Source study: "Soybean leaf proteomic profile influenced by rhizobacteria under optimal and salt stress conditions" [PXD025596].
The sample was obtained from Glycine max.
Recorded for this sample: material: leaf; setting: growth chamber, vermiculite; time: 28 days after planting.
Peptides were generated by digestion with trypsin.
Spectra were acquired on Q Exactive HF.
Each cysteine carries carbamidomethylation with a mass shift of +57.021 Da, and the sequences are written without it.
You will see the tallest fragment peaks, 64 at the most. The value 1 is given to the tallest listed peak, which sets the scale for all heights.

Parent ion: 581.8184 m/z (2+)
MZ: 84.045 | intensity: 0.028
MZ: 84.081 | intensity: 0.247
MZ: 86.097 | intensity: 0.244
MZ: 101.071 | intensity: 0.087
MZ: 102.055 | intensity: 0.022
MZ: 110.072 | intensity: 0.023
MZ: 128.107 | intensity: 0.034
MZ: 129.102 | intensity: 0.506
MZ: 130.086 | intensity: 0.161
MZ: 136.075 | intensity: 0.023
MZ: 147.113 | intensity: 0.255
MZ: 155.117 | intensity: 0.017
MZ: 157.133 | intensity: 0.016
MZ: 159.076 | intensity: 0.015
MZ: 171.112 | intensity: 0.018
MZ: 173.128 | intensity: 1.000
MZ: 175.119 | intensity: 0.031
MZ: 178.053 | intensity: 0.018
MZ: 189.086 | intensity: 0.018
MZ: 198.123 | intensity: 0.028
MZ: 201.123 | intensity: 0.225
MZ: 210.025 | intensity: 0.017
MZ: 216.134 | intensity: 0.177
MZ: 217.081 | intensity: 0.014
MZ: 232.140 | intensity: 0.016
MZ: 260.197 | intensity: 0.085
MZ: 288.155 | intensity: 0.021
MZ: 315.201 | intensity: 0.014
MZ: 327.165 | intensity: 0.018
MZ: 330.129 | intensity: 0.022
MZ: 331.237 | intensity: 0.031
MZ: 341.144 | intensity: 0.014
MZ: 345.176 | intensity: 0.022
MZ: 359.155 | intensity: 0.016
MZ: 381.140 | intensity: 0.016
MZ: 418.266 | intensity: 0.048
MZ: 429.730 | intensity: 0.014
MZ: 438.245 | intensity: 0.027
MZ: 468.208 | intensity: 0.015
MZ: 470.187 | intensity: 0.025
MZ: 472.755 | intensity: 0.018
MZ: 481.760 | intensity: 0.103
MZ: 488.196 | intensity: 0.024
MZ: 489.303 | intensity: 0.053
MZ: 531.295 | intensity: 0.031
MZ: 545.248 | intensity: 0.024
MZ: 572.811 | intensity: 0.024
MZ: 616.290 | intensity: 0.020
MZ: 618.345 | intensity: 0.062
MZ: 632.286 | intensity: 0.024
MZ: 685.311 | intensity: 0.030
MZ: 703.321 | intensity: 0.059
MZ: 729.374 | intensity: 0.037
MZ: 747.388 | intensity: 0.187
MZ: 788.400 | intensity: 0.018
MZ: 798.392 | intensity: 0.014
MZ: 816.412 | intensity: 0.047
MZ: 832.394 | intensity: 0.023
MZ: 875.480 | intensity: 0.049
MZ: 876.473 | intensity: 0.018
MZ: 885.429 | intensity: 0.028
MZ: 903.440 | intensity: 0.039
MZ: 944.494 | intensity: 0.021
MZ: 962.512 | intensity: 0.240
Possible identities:
1) TVSKEEASAIK (prob. 99%)
Precursor error: -1.6 ppm
Observed mass: 1161.622 Da
Identified fragments: y1 147.113 | y2 260.197 | y3 331.237 | y4 418.266 | y5 489.303 | y6 618.345 | y7 747.388 | y8 875.480 | y8++ 438.245 | y9 962.512 | y9++ 481.760 | y10++ 531.295 | b2 201.123 | b3 288.155 | b9 903.440 | y1-H2O 129.102 | y1-NH3 130.086 | y7-H2O 729.374 | y8-NH3++ 429.730 | y9-H2O++ 472.755 | b9-H2O 885.429 | a2 173.128 | precursor-H2O++ 572.811 | int(AS) 159.076 | int(SK-H2O) 198.123 | int(SK) 216.134 | int(VSK) 315.201 | int(SKE-H2O) 327.165 | int(EEA) 330.129 | int(SKE) 345.176 | int(EASA) 359.155 | immonium E-H2O 84.045 | immonium K-NH3 84.081 | immonium L/I 86.097 | immonium E 102.055